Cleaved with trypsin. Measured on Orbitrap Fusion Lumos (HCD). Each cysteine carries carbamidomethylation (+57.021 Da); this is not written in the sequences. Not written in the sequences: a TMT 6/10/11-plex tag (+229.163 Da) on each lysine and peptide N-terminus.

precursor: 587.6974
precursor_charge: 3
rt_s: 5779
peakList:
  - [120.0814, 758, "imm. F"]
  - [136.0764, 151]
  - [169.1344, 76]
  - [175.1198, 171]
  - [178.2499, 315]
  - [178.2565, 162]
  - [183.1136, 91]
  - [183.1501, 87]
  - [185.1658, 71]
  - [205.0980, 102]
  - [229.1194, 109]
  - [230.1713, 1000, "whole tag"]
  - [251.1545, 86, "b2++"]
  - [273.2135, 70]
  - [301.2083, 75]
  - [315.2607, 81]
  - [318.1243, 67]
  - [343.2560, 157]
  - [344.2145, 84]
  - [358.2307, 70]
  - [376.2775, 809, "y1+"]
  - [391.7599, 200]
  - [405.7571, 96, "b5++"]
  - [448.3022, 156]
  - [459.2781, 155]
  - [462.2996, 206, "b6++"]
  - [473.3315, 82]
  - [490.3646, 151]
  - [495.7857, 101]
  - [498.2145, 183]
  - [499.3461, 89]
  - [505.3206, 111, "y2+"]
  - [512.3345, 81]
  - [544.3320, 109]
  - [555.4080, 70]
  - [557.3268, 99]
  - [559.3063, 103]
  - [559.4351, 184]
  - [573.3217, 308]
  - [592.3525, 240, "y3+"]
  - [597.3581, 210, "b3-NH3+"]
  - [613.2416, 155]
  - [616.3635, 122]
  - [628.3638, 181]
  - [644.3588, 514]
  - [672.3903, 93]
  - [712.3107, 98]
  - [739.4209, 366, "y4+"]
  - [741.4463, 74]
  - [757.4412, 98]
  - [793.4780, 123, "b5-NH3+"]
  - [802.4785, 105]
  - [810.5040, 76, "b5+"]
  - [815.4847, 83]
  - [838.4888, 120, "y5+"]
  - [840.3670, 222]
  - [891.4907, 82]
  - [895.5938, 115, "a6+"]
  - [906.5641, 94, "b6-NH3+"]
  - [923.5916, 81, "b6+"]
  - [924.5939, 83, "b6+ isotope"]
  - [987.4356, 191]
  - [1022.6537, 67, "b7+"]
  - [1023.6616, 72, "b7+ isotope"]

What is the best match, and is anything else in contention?
DRLPVLVFSEK
Probability: 99%